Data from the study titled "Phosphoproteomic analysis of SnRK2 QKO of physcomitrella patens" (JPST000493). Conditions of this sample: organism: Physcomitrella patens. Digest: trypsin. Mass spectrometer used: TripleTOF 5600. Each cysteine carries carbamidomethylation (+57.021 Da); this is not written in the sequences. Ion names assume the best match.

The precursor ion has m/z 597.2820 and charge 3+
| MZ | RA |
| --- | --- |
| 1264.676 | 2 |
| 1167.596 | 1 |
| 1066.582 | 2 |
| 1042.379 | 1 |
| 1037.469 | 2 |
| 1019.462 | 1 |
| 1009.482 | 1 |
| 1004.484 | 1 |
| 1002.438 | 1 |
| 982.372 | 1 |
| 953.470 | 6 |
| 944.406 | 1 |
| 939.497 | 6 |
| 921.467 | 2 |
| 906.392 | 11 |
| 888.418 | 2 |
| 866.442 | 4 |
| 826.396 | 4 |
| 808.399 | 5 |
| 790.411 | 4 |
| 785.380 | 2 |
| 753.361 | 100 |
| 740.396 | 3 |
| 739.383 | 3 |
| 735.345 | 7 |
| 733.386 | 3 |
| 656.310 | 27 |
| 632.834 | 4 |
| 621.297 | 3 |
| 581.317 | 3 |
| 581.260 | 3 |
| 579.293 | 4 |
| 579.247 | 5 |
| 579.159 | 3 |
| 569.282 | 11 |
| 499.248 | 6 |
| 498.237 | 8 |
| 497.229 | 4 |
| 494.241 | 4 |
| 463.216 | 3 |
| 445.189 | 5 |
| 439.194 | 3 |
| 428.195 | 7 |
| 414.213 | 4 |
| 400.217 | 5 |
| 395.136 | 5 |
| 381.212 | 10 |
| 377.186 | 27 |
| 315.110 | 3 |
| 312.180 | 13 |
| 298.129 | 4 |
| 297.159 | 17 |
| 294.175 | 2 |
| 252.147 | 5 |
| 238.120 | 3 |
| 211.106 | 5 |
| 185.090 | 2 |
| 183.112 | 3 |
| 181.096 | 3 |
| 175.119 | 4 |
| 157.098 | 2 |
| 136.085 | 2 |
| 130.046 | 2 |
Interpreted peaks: 175.119 (y_1 +R); 312.180 (y_2 +H); 498.237 (y_4 +GE); 569.282 (y_5 +A); 656.310 (y_6 +S); 753.361 (y_7 +P); 377.186 (y_7++); 866.442 (y_8 +I); 953.470 (y_9 +S); 1066.582 (y_10 +L); 1167.596 (y_11 +T); 1264.676 (y_12 +P); 632.834 (y_12++); 395.136 (b_3 +LNS[Phospho]); 1037.469 (b_9); 735.345 (y_7-H2O); 211.106 (b_2-NH3); 297.159 (b_3-H3PO4); 428.195 (b_4-H3PO4); 739.383 (b_7-H3PO4); 906.392 (b_8-H2O); 939.497 (b_9-H3PO4); 1019.462 (b_9-H2O); 1009.482 (a_9); 157.098 (int PS-CO); 185.090 (int PS); 579.247 (int PSAGEH)
First choice: LNS[Phospho]MPTLSIPSAGEHR
P(correct): 0.99
Other possibilities: none close
PTMs: phosphorylation on S3
Molecular formula: C72H121N22O27PS
Neutral mass: 1788.824 Da